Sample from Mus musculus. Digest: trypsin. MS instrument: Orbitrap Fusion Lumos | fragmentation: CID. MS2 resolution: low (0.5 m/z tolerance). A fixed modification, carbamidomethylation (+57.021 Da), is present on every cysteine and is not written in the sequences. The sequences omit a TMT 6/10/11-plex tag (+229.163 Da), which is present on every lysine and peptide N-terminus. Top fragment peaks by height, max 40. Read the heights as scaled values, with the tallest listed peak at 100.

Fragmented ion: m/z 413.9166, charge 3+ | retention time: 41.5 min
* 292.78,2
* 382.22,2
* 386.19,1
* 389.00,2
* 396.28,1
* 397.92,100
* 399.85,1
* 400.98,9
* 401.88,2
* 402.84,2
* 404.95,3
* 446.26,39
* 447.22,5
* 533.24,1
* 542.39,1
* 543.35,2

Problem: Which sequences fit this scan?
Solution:
1) TDPLGPVRR (fairly high, 95%)

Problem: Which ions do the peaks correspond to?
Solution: 397.92 y7++ | 446.26 b2+ | 447.22 b2+ isotope

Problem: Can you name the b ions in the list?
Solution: b2.